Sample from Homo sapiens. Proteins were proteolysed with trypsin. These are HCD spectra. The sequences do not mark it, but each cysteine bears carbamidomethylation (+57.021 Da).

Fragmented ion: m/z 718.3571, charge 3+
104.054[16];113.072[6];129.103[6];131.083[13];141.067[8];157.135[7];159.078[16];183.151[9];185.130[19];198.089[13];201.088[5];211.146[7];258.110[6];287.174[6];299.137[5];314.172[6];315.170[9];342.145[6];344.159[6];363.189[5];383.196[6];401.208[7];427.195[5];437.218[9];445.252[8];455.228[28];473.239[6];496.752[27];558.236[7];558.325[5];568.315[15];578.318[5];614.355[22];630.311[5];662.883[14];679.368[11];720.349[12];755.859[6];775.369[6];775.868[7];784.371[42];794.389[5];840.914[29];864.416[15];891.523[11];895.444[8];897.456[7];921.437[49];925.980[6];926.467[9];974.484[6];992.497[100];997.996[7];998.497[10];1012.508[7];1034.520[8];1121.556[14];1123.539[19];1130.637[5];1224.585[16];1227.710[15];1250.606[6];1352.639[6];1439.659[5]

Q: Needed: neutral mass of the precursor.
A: Subtract 1.00728 from the m/z and multiply the result by 3: 2152.049 Da.

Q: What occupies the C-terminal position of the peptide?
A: Lysine (K)

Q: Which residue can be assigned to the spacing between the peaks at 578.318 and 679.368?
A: Observed 101.050, residue mass 101.048, matched to threonine (T).

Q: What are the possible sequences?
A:
1. GTGSGLIGASGATMPTDTSKSEK [firm]

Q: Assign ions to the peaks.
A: y3 = 363.19 | y5 = 578.32 | y6 = 679.37 | y7 = 794.39 | y8 = 895.44 | y9 = 992.50 | y9^2 = 496.75 | y10 = 1123.54 | y11 = 1224.59 | y13 = 1352.64 | y14^2 = 720.35 | y15^2 = 755.86 | y16^2 = 784.37 | y17^2 = 840.91 | y18^2 = 897.46 | y21^2 = 998.00 | b2 = 159.08 | b6 = 473.24 | y1-H2O = 129.10 | y9-H2O = 974.48 | y16-H2O^2 = 775.37 | b2-H2O = 141.07 | b3-H2O = 198.09 | b5-H2O = 342.15 | b6-H2O = 455.23 | b7-H2O = 568.32 | b13-H2O = 1012.51 | a2 = 131.08 | GSGL internal = 315.17 | PTDTSK internal = 630.31 | imm. M = 104.05 | y16-H2O^2+i = 775.87 | y21^2+i = 998.50

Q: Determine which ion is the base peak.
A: What appears at m/z 992.497 is y9, namely the last 9 residues (PTDTSKSEK), charge 1+.

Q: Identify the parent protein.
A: Chromobox protein homolog 2 (CBX2, Q14781), residues 391 to 413.